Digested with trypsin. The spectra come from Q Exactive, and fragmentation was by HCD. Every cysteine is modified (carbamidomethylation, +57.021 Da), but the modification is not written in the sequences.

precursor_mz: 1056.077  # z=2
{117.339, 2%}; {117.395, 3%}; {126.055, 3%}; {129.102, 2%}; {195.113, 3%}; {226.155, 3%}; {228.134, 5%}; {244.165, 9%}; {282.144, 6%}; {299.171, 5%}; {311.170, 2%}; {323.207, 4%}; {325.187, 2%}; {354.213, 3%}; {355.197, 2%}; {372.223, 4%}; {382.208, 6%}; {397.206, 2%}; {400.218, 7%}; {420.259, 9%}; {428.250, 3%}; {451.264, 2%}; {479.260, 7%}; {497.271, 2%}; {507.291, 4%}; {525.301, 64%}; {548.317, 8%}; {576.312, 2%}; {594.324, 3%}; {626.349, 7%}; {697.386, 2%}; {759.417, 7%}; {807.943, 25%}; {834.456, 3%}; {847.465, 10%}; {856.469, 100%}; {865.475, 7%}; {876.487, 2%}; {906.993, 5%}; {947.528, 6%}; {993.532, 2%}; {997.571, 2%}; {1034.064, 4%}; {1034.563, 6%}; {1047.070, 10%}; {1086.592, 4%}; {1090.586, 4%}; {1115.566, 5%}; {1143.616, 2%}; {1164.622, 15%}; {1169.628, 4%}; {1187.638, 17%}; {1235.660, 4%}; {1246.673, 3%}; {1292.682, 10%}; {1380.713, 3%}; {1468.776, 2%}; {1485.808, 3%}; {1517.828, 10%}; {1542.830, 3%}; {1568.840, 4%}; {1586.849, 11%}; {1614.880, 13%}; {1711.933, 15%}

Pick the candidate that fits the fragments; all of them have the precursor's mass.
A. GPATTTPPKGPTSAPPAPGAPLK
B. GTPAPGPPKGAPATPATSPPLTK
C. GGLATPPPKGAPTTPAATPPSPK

It is C, GGLATPPPKGAPTTPAATPPSPK. Series b and y, matched ions: 0 for A, 1 for B and 26 for C.

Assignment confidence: secure, 99%
Assigned peaks: 244.165 [y(2)], 428.250 [y(4)], 525.301 [y(5)], 626.349 [y(6)], 697.386 [y(7)], 865.475 [y(9)], 1164.622 [y(12)], 1235.660 [y(13)], 1292.682 [y(14)], 1517.828 [y(16)], 759.417 [y(16)^2], 1614.880 [y(17)], 807.943 [y(17)^2], 1711.933 [y(18)], 856.469 [y(18)^2], 906.993 [y(19)^2], 228.134 [b(3)], 299.171 [b(4)], 400.218 [b(5)], 497.271 [b(6)], 594.324 [b(7)], 876.487 [b(10)], 947.528 [b(11)], 1246.673 [b(14)], 1485.808 [b(17)], 1586.849 [b(18)], 129.102 [y(1)-18], 226.155 [y(2)-18], 507.291 [y(5)-18], 847.465 [y(9)-18], 382.208 [b(5)-18], 479.260 [b(6)-18], 576.312 [b(7)-18], 1468.776 [b(17)-17], 1568.840 [b(18)-18], 372.223 [a(5)], 1047.070 [p-18^2], 195.113 [int. PP], 282.144 [int. PPS], 323.207 [int. PPK], 354.213 [int. PKGA], 397.206 [int. PTTP], 420.259 [int. PPPK], 451.264 [int. PPKGA], 548.317 [int. PPPKGA]